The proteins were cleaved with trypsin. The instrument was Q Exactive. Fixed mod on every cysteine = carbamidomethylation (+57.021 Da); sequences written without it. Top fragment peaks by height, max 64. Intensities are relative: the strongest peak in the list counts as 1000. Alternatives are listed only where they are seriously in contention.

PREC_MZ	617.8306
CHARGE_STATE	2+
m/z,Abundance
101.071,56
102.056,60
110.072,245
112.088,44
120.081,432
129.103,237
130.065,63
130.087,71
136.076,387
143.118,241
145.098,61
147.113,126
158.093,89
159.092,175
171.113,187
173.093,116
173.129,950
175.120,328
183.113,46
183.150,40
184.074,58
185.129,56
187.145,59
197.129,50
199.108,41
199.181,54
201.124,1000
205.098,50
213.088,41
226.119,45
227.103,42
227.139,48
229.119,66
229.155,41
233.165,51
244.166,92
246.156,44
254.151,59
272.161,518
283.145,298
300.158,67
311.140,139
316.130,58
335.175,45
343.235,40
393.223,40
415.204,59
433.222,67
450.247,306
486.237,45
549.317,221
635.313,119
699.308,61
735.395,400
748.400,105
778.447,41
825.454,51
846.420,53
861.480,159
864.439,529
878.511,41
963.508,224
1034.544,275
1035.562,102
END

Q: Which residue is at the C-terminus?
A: Arginine, written R.

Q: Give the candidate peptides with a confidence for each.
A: SLAVEWVGFAR [0.99]

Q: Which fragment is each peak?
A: {"immonium E": 102.06, "immonium R-NH3": 112.09, "immonium F": 120.08, "internal AV-CO": 143.12, "y1-NH3": 158.09, "immonium W": 159.09, "internal AV": 171.11, "a2": 173.13, "y1": 175.12, "b2-H2O": 183.11, "internal LA": 185.13, "b2": 201.12, "internal GF": 205.10, "internal VE": 229.12, "a3": 244.17, "y2": 246.16, "b3-H2O": 254.15, "b3": 272.16, "internal AVE": 300.16, "internal EW": 316.13, "y3": 393.22, "y4-NH3": 433.22, "y4": 450.25, "internal AVEW": 486.24, "y5": 549.32, "y6": 735.40, "y7-H2O": 846.42, "y7": 864.44, "y8": 963.51, "y9": 1034.54}

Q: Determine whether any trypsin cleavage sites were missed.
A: Zero missed sites.

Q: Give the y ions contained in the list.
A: y1, y2, y3, y4, y5, y6, y7, y8 and y9.

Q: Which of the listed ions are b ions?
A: b2 and b3.